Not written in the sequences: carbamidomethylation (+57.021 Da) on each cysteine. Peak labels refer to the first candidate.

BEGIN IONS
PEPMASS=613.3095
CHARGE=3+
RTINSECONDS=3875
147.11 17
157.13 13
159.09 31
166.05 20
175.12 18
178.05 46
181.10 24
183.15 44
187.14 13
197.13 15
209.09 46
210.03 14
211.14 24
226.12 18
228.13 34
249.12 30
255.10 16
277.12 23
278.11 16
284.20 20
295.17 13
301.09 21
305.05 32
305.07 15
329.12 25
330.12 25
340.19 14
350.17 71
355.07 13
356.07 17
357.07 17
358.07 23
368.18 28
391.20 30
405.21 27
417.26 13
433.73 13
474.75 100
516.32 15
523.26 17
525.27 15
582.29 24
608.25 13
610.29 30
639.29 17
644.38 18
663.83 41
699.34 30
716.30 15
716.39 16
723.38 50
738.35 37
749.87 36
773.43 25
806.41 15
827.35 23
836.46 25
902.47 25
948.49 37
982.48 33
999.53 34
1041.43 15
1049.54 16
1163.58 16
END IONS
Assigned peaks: 147.11 [y1 +K], 417.26 [y3 +NR], 516.32 [y4 +V], 644.38 [y5 +Q], 773.43 [y6 +E], 902.47 [y7 +E], 1049.54 [y8 +F], 525.27 [y8^2], 1163.58 [y9 +N], 582.29 [y9^2], 663.83 [y10^2 +Y], 699.34 [y11^2 +A], 749.87 [y12^2 +T], 806.41 [y13^2 +L], 340.19 [b3 +EPL], 209.09 [b2-H2O]
Hits: {"EPLTAYNFEEQVNRK": "99%"}
Monoisotopic mass: 1836.9006 Da
Mass error: +3.3 ppm
Bonds covered: 12 of 14
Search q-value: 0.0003
Protein: Multiple inositol polyphosphate phosphatase 1 (Minpp1, Q9Z2L6)
Protein positions: 382-396
Organism: Mus musculus
Neutral mass: 1836.907 Da

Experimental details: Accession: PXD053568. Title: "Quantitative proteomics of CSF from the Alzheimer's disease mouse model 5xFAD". Taxonomy: Mus musculus. Conditions of this sample: material: cerebrospinal fluid. The digesting enzyme was trypsin. The instrument in this experiment was Q Exactive HF; ions were fragmented by HCD.